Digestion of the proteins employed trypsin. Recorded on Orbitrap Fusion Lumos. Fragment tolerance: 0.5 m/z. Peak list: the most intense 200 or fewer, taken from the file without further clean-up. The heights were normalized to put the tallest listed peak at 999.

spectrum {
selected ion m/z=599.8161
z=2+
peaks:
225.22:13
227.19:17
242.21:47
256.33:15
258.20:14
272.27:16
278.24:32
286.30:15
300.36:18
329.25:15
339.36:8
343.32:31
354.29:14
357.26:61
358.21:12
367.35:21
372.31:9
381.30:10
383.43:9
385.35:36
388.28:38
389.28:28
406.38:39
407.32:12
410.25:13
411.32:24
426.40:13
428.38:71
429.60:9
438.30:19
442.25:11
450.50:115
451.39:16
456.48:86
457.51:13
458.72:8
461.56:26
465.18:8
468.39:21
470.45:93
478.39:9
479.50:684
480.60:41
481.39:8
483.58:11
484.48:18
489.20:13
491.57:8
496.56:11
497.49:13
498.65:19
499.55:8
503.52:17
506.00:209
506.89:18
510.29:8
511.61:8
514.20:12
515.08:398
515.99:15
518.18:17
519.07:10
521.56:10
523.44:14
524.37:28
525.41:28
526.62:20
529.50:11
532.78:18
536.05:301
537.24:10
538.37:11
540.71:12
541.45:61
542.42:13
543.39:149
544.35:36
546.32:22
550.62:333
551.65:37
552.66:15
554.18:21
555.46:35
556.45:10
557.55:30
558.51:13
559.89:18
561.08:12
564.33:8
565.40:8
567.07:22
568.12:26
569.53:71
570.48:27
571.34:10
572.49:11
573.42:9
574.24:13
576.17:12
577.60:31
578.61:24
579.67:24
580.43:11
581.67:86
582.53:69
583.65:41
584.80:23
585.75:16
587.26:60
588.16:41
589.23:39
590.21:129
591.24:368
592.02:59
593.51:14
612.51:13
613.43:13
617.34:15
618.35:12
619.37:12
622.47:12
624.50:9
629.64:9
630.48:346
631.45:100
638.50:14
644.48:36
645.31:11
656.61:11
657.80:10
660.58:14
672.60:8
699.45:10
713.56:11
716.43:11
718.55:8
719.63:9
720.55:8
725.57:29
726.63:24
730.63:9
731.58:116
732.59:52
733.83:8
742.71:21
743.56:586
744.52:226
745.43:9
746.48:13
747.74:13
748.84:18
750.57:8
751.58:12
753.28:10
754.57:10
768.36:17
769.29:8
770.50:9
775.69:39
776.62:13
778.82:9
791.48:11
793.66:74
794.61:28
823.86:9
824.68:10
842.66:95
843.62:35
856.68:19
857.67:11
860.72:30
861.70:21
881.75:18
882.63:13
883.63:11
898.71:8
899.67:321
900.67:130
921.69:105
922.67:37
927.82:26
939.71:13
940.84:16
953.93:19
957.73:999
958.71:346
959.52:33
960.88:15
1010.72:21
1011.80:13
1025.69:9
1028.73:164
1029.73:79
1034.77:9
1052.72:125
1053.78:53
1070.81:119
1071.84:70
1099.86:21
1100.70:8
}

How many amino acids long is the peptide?
11 amino acid residues.

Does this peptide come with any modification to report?
No reportable modification.

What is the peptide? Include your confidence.
VAEGVLSHQMK
Conf.: 99%

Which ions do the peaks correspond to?
y2 278.24, y3 406.38, y4 543.39, y5 630.48, y6 743.56, y7 842.66, y8 899.67, y8^2+ 450.50, y9 1028.73, y9^2+ 515.08, y10^2+ 550.62, b4 357.26, b5 456.48, b6 569.53, b8 793.66, b9 921.69, b10 1052.72, y4-H2O 525.41, y6-H2O 725.57, y9-H2O 1010.72, y9-H2O^2+ 506.00, a5 428.38, p-H2O^2+ 591.24, b4 iso1 358.21, y3 iso1 407.32, b5 iso1 457.51, y4 iso1 544.35, b6 iso1 570.48, y5 iso1 631.45, y6 iso1 744.52, b8 iso1 794.61, y7 iso1 843.62, y8 iso1 900.67, b9 iso1 922.67, y9-H2O iso1 1011.80, y9 iso1 1029.73, b10 iso1 1053.78

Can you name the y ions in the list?
y2, y3, y4, y5, y6, y7, y8, y9 and y10.

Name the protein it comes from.
ERBB-3 BINDING PROTEIN 1 (SELMODRAFT_127648, D8SXZ2), residues 180 to 190; it is shared, with other genes numbering 1.